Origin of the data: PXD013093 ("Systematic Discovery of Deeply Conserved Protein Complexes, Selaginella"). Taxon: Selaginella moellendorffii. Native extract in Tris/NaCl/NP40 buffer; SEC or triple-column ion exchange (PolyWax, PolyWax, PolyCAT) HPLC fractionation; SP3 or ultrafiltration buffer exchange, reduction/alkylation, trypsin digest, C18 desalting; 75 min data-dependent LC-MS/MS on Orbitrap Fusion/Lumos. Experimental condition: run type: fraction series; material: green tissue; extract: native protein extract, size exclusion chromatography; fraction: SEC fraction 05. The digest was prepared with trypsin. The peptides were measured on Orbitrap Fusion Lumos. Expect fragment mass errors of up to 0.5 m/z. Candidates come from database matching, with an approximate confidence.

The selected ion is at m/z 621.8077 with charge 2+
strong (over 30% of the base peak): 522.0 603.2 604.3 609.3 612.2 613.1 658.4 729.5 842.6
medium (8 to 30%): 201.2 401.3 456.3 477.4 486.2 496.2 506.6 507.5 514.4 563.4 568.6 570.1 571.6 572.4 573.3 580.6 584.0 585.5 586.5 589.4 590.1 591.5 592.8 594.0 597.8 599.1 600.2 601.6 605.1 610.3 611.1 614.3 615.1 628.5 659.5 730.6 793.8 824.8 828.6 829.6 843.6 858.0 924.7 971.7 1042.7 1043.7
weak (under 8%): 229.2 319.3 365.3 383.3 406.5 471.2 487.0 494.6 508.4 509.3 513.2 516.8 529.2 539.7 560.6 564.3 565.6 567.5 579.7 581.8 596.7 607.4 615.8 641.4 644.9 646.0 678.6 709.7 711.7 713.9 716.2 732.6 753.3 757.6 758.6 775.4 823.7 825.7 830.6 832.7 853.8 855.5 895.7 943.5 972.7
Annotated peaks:
319.3	y3 +GSR
456.3	y4 +H
571.6	y5 +D
658.4	y6 +S
729.5	y7 +A
842.6	y8 +L
971.7	y9 +E
1042.7	y10 +A
522.0	y10 2+
201.2	b2 +SL
401.3	b4 +AE
514.4	b5 +L
585.5	b6 +A
924.7	b9 +SDH
641.4	y6-NH3
383.3	b4-H2O
567.5	b6-H2O
613.1	p-H2O 2+
659.5	y6 iso1
730.6	y7 iso1
843.6	y8 iso1
972.7	y9 iso1
1043.7	y10 iso1
Suggested sequence: SLAELASDHGSR (0.99)
Mods: none | Calculated monoisotopic mass: 1241.6000 Da | Error: +0.7 ppm | Share of listed intensity explained: 35% | Bond coverage: 8 of 11 | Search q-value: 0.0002